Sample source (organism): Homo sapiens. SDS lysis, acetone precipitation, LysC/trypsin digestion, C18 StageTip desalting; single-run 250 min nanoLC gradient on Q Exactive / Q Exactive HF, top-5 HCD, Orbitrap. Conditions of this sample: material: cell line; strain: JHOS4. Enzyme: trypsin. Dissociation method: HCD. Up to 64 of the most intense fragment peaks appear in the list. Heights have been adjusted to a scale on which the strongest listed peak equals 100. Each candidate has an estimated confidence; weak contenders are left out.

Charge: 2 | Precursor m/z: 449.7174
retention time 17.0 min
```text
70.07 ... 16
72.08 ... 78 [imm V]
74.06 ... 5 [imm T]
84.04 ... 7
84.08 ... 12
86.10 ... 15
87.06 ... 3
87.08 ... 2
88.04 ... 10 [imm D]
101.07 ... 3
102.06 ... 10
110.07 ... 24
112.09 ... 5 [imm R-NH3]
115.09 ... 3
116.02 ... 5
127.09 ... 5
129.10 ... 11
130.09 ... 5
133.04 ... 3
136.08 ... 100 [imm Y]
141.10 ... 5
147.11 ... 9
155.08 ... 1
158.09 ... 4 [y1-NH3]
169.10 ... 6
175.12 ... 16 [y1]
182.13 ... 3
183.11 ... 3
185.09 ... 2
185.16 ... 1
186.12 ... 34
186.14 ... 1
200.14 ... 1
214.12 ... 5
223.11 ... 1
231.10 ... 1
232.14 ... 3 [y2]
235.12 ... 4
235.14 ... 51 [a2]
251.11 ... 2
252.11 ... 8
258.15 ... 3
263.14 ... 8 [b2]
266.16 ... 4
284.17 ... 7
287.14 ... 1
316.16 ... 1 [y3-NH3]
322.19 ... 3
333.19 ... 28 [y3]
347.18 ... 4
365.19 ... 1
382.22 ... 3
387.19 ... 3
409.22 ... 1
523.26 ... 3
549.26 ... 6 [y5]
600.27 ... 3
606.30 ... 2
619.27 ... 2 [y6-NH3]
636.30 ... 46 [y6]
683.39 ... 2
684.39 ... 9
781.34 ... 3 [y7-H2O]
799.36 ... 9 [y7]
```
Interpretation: VYSTDTGR (confidence 99%)
Mods: none; Molecular formula: C37H59N11O15; Calculated mass: 897.4192 Da; Share of listed intensity explained: 59%; Source protein: Lipopolysaccharide-responsive and beige-like anchor protein (LRBA, P50851); Protein positions: 2622-2629; Protein's organism: Homo sapiens; Measured neutral mass: 897.420 Da; Stretches of unproven order: T4-D5